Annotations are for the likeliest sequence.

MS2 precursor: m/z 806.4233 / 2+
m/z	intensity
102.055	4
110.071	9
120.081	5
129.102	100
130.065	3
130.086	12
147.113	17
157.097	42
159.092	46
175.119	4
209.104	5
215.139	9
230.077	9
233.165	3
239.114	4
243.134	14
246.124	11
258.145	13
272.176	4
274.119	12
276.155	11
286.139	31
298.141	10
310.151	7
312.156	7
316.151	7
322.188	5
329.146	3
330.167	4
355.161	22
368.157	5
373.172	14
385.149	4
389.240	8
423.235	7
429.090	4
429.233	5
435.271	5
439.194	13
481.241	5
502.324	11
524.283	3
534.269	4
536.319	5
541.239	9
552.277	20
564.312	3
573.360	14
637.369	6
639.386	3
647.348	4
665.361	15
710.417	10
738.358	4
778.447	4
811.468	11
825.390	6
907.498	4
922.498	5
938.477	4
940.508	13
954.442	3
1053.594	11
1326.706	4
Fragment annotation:
| m/z | ion |
|---|---|
| 147.113 | y1 |
| 276.155 | y2 |
| 389.240 | y3 |
| 502.324 | y4 |
| 573.360 | y5 |
| 710.417 | y6 |
| 811.468 | y7 |
| 940.508 | y8 |
| 1053.594 | y9 |
| 1326.706 | y11 |
| 157.097 | b1 |
| 286.139 | b2 |
| 373.172 | b3 |
| 130.086 | y1-NH3 |
| 922.498 | y8-H2O |
| 355.161 | b3-H2O |
| 541.239 | b4-H2O |
| 129.102 | a1 |
| 258.145 | a2 |
| 209.104 | int. HA |
| 215.139 | int. LE-CO |
| 239.114 | int. TH |
| 243.134 | int. LE |
| 246.124 | int. SW-CO |
| 274.119 | int. SW |
| 310.151 | int. THA |
| 322.188 | int. HAL |
| 368.157 | int. ETH |
| 423.235 | int. THAL |
| 435.271 | int. HALL |
| 439.194 | int. ETHA |
| 481.241 | int. LETH |
| 102.055 | imm. E |
| 110.071 | imm. H |
| 159.092 | imm. W |
Suggested sequence: (+43.01)-IESWLETHALLEK
Confidence: high, 99%
Precursor mass error: +1.0 ppm | Explained intensity: 76% | Taxon: Homo sapiens | Precursor neutral mass: 1610.832 Da | Residues whose order the peaks leave open: none

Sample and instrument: The sample is from Homo sapiens. Recorded for this sample: clinical group: histologically normal; time: adult; material: CD4+ T cells; extract: basic reversed-phase peptide fractionation; method: basic reversed-phase fractionation, LTQ Orbitrap Velos; fraction: 18. The proteins underwent trypsin digestion. Precursor fragmentation: HCD.